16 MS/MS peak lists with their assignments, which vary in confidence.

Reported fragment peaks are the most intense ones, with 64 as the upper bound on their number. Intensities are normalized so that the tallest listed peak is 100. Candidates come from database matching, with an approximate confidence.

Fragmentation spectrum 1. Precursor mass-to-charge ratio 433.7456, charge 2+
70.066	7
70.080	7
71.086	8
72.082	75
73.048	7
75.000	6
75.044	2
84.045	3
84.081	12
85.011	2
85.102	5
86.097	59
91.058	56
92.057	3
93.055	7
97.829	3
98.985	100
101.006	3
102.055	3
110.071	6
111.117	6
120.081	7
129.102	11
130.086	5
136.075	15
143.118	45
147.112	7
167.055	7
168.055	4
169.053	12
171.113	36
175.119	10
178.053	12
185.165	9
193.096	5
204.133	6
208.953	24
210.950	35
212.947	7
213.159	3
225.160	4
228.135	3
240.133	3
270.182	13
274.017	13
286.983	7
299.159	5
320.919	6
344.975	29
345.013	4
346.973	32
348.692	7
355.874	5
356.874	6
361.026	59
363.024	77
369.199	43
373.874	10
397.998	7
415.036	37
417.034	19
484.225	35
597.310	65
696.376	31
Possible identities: {"GLVLDGHR": 0.98}
Formula: C37H63N13O11; Mass error: -0.4 ppm
Peak assignments: Imm-V = 72.08, Imm-L/I = 86.10, Imm-H = 110.07, a2 = 143.12, b2 = 171.11, y1 = 175.12, b3 = 270.18, y5++ = 299.16, y6++ = 348.69, y3 = 369.20, y4 = 484.23, y5 = 597.31, y6 = 696.38

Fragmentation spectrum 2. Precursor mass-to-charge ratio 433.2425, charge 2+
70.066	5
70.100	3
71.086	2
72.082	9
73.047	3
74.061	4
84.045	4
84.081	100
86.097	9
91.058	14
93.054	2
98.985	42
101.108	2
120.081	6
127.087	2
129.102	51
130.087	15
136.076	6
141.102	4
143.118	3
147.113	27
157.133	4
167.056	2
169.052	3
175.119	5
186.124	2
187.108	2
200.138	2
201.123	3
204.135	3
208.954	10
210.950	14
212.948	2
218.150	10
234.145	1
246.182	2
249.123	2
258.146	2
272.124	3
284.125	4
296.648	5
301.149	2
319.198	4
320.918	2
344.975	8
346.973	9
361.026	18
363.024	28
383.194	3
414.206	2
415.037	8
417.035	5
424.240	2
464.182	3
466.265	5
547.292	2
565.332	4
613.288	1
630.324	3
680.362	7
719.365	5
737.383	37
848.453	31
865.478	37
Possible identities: {"KGDVFTAK": 0.99}
Formula: C39H64N10O12; Mass error: -0.1 ppm
Peak assignments: Imm-V = 72.08, Imm-T = 74.06, Imm-K-NH3 = 84.08, a1 = 101.11, Imm-F = 120.08, y1-H2O = 129.10, y1-NH3 = 130.09, y1 = 147.11, b2 = 186.12, y2-H2O = 200.14, y2-NH3 = 201.12, y2 = 218.15, GDV internal = 272.12, b3-NH3 = 284.13, b3 = 301.15, y3 = 319.20, b4-NH3 = 383.19, prec-H2O++ = 424.24, y4 = 466.27, b5 = 547.29, y5 = 565.33, b6-H2O = 630.32, y6 = 680.36, y7 = 737.38, prec = 865.48

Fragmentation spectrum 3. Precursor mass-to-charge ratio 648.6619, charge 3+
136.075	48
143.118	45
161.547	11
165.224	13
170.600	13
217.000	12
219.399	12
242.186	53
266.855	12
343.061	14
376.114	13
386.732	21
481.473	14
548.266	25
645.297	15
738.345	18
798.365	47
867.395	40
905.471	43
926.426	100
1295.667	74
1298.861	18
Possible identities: {"KIVEAYNSIGASYANTDK": 0.90}
Formula: C85H134N22O30; Mass error: +0.1 ppm
Peak assignments: Imm-Y = 136.08, b2 = 242.19, y5 = 548.27, y7 = 798.37, b8 = 905.47, y9 = 926.43

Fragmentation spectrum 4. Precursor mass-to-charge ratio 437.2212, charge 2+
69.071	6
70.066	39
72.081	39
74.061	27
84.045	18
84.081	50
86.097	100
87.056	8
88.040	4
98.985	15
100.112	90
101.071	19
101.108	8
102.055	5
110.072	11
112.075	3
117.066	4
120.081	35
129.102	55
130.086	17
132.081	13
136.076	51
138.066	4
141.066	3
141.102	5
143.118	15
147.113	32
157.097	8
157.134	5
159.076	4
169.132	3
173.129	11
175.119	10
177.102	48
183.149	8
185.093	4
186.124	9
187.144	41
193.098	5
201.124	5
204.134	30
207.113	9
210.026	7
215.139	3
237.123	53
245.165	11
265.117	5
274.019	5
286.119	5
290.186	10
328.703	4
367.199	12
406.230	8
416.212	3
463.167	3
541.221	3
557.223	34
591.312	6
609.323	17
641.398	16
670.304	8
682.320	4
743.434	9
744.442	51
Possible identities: {"TYELYGK": 0.95}
Formula: C41H60N8O13; Mass error: -0.2 ppm
Peak assignments: a1 = 74.06, Imm-E-H2O = 84.05, Imm-K-NH3 = 84.08, Imm-L/I = 86.10, Imm-K = 101.11, Imm-E = 102.06, y1-H2O = 129.10, y1-NH3 = 130.09, Imm-Y = 136.08, y1 = 147.11, y2-H2O = 186.12, y2 = 204.13, a2 = 237.12, b2 = 265.12, y3 = 367.20, y5-H2O = 591.31, y5 = 609.32, b5 = 670.30

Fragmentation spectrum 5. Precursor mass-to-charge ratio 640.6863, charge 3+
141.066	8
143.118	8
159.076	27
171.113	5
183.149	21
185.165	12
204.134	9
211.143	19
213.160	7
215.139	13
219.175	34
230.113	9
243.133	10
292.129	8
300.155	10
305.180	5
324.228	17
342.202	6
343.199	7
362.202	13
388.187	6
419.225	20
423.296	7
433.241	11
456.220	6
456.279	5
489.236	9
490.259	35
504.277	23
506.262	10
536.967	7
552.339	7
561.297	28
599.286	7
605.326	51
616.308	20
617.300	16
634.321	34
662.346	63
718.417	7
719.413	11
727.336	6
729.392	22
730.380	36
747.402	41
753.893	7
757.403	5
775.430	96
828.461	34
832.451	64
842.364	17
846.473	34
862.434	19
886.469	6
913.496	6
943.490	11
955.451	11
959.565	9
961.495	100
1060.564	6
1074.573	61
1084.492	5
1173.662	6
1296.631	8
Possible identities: {"YAAVAASVLLASNLTAQEK": 0.40, "YAAVAASLVLASNLTAQEK": 0.20}
Peak assignments for the first candidate: AAS internal = 230.11, b7-H2O = 616.31, b7 = 634.32, b9-H2O = 828.46, b9 = 846.47, y9-H2O = 943.49, b10 = 959.57, y9 = 961.50, y10 = 1074.57

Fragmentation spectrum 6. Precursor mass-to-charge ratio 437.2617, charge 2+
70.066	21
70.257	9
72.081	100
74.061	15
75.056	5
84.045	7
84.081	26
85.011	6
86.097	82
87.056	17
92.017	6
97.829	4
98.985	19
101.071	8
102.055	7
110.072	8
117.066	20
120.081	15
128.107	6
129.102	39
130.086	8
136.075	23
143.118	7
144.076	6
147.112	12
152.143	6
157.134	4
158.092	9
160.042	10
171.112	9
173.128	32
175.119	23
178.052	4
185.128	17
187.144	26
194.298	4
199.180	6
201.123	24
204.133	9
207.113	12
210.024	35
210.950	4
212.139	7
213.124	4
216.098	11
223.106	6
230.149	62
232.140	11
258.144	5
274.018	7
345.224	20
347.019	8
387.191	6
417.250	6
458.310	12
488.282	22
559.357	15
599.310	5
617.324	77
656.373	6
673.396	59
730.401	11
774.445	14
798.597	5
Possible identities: {"VTNTILGR": 0.99}
Formula: C37H68N12O12; Mass error: +1.0 ppm
Peak assignments: Imm-V = 72.08, Imm-T = 74.06, Imm-L/I = 86.10, Imm-N = 87.06, y1-NH3 = 158.09, a2 = 173.13, y1 = 175.12, b2 = 201.12, y2 = 232.14, y3 = 345.22, y4 = 458.31, y5 = 559.36, y6-NH3 = 656.37, y6 = 673.40, y7 = 774.45

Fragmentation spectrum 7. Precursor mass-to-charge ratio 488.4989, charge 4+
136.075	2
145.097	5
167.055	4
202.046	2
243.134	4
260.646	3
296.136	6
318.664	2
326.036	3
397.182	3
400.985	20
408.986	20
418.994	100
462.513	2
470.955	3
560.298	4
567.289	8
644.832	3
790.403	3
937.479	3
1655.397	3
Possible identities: {"[-17.0265]-QYPGILYSTAGIHPHDAK": 0.60}
Peak assignments: Imm-Y = 136.08, y5 = 567.29, y15++ = 790.40

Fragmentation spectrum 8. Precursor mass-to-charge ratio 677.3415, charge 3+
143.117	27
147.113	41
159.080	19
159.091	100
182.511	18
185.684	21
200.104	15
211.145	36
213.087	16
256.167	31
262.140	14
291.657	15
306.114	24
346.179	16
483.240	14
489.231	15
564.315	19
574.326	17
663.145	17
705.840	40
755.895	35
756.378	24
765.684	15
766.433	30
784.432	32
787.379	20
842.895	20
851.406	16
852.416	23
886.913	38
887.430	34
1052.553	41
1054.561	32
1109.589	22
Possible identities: {"ASM[+15.9949]ITPDFVGQTIAVHNGR": 0.90}
Formula: C87H140N26O28S; Mass error: -1.2 ppm
Peak assignments: b2 = 159.08, y5++ = 291.66, b3 = 306.11, y3 = 346.18, y4 = 483.24, y14++ = 755.90, y7 = 766.43, y10 = 1052.55

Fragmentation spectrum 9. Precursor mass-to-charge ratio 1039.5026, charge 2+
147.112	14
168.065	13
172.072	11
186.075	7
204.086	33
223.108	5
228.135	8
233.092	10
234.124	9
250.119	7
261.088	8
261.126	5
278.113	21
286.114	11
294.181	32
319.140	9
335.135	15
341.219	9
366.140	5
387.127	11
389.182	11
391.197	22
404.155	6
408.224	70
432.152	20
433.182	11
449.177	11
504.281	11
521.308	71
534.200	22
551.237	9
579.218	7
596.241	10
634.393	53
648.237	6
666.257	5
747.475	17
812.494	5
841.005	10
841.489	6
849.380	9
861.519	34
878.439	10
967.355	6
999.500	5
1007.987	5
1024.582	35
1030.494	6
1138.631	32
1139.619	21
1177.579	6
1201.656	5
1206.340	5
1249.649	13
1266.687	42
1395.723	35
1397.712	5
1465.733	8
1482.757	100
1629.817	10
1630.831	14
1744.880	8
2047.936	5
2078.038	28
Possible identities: {"YNGNFSEQNYNLLLNFK": 0.99}
Formula: C95H136N24O29; Mass error: +0.1 ppm
Peak assignments: y1 = 147.11, NG internal = 172.07, NL internal = 228.14, a2 = 250.12, b2-NH3 = 261.09, b2 = 278.11, NGN internal = 286.11, y2 = 294.18, GNF internal = 319.14, b3 = 335.14, NLL internal = 341.22, y3-NH3 = 391.20, y3 = 408.22, b4-NH3 = 432.15, NGNF internal = 433.18, b4 = 449.18, y4-NH3 = 504.28, y4 = 521.31, b5-NH3 = 579.22, b5 = 596.24, y5 = 634.39, b6-NH3 = 666.26, y6 = 747.48, y7 = 861.52, y8 = 1024.58, prec-H2O++ = 1030.49, y9 = 1138.63, y10-NH3 = 1249.65, y10 = 1266.69, y11 = 1395.72, y12-NH3 = 1465.73, y12 = 1482.76, y13 = 1629.82, y13 M+1 = 1630.83

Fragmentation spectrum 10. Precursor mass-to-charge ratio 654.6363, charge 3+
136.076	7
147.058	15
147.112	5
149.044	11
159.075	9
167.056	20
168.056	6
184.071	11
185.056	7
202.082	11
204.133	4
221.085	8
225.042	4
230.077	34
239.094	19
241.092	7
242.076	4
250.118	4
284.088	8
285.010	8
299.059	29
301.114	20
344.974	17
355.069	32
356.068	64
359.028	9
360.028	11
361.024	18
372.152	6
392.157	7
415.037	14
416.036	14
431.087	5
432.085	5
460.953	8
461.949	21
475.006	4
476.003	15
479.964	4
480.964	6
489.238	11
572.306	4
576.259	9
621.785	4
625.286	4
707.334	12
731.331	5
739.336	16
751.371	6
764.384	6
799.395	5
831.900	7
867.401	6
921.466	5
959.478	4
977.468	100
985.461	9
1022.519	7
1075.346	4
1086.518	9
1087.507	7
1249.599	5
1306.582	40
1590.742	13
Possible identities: {"NDAAINNYTTM[+15.9949]ESM[+15.9949]VKK": 0.99}
Formula: C80H132N22O31S2; Mass error: +0.0 ppm
Peak assignments: Imm-Y = 136.08, y1 = 147.11, a2 = 202.08, b2 = 230.08, b3-NH3 = 284.09, b3 = 301.11, b4 = 372.15, y10++ = 625.29, y12-CH4SO++ = 707.33, y12++ = 739.34, y7-NH3 = 867.40, y8-CH4SO = 921.47, y8 = 985.46, y9-CH4SO = 1022.52, y9 = 1086.52, y10 = 1249.60, y13 = 1590.74

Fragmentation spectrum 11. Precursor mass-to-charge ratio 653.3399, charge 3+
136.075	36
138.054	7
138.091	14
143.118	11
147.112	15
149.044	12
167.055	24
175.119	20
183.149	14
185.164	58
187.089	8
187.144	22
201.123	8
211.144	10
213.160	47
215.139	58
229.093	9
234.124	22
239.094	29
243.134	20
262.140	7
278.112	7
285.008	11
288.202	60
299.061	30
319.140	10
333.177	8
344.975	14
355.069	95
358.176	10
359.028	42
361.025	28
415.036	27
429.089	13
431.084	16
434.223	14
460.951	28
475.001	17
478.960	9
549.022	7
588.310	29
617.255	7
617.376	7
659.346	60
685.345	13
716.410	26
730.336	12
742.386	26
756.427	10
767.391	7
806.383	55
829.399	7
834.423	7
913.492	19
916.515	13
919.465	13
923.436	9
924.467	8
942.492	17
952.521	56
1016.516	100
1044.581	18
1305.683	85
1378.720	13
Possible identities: {"IVITGTNNEPLM[+15.9949]AGQDLR": 0.45, "IVITGTNNEPLM[+15.9949]AGQDIR": 0.45}
Peak assignments for the first candidate: y1 = 175.12, a2 = 185.16, b2 = 213.16, y2 = 288.20, PLM[+15.9949] internal = 358.18, y5 = 588.31, y6 = 659.35, y7-CH4SO = 742.39, y7 = 806.38, y8 = 919.47, b9 = 942.49, y9-CH4SO = 952.52, y9 = 1016.52

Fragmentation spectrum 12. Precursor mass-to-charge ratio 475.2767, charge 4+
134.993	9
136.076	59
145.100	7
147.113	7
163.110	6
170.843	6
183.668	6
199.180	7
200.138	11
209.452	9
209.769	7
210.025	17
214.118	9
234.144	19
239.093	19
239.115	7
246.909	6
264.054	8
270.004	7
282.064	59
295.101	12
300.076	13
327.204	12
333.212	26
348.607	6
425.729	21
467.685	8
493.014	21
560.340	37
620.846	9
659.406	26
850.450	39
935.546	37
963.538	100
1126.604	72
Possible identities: {"IDHRLASGIYIVNIVSK": 0.99}
Formula: C86H144N24O24; Mass error: -0.4 ppm
Peak assignments: Imm-Y = 136.08, y1 = 147.11, VN internal = 214.12, y2 = 234.14, IVN internal = 327.20, y3 = 333.21, b8++ = 425.73, y5 = 560.34, y6 = 659.41, b8 = 850.45, y8 = 935.55, b9 = 963.54, b10 = 1126.60

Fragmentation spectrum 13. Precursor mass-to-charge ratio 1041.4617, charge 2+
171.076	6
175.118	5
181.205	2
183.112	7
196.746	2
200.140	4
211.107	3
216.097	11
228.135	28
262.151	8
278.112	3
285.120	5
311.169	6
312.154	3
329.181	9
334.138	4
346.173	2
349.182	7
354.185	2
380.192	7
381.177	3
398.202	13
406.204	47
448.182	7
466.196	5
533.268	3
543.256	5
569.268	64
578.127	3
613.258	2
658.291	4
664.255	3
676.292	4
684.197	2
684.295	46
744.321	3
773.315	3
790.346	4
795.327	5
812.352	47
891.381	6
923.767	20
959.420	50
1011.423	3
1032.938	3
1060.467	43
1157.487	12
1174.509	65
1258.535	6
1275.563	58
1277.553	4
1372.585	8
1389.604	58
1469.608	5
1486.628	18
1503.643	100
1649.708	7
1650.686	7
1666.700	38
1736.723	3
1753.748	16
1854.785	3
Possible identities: {"LNTSYNNTNTFQDYGSSR": 0.99}
Formula: C87H128N26O34; Mass error: +0.1 ppm
Peak assignments: y1 = 175.12, a2 = 200.14, b2-NH3 = 211.11, NT internal = 216.10, b2 = 228.14, y2 = 262.15, YN internal = 278.11, b3-H2O = 311.17, b3-NH3 = 312.15, b3 = 329.18, y3 = 349.18, b4-H2O = 398.20, y4 = 406.20, NTSY internal = 466.20, y5 = 569.27, b6-NH3 = 676.29, y6 = 684.30, y7-NH3 = 795.33, y7 = 812.35, b8-NH3 = 891.38, y8 = 959.42, prec-NH3++ = 1032.94, y9 = 1060.47, y10-NH3 = 1157.49, y10 = 1174.51, y11-NH3 = 1258.54, y11 = 1275.56, y12-NH3 = 1372.59, y12 = 1389.60, y13-NH3 = 1486.63, y13 = 1503.64, y14 = 1666.70, y15-NH3 = 1736.72, y15 = 1753.75, y16 = 1854.79

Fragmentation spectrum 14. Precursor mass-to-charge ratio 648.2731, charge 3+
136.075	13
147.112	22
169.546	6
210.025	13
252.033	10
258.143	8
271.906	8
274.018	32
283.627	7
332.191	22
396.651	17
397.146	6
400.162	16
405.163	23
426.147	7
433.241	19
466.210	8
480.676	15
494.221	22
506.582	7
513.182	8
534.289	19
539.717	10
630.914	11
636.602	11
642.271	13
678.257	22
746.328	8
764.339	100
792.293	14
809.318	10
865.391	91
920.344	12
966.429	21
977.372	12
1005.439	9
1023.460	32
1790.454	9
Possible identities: {"FDHYDNQGTTDDTTGQK": 0.99}
Formula: C80H115N23O34; Mass error: -0.1 ppm
Peak assignments: Imm-Y = 136.08, y1 = 147.11, y2-NH3 = 258.14, y3 = 332.19, b6++ = 396.65, b3 = 400.16, y4 = 433.24, b8-NH3++ = 480.68, y5 = 534.29, b9++ = 539.72, prec-H2O+++ = 642.27, b5 = 678.26, y7-H2O = 746.33, y7 = 764.34, b6 = 792.29, y8 = 865.39, b7 = 920.34, y9 = 966.43, b8 = 977.37, y10-H2O = 1005.44, y10 = 1023.46

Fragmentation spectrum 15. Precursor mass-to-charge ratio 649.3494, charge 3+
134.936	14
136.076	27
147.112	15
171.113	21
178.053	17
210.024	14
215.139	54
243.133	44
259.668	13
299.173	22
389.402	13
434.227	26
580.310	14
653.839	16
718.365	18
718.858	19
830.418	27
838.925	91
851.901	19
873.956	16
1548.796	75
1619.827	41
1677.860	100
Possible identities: {"VGIGAIENQQLKDYAAQK": 0.90}
Formula: C85H140N24O28; Mass error: -0.3 ppm
Peak assignments: Imm-Y = 136.08, y1 = 147.11, GI internal = 171.11, IE-CO internal = 215.14, IE internal = 243.13, GIGA internal = 299.17, y5 = 580.31, y11++ = 653.84, y12++ = 718.37, y15-NH3++ = 830.42, y15++ = 838.93, y13 = 1548.80, y14 = 1619.83

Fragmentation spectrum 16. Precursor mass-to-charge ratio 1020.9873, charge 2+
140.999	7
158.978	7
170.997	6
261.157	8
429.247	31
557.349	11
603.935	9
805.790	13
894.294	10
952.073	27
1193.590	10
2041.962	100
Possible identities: {"AEQEDKFYEWASKPANK": 0.90}
Formula: C92H133N23O30; Mass error: +0.6 ppm
Peak assignments: y2 = 261.16, y4 = 429.25, y5 = 557.35, y10 = 1193.59

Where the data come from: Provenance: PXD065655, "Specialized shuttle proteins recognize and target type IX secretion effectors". The sample analysed here came from Flavobacterium johnsoniae. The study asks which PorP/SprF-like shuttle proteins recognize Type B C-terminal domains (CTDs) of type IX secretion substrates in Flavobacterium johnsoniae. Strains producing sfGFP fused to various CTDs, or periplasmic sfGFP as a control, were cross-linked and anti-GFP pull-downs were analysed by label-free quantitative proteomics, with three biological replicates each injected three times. The digesting enzyme was trypsin. Instrument of acquisition: Q Exactive Plus. The peak lists were processed by MaxQuant, which moves fragments of known charge to their 1+ m/z.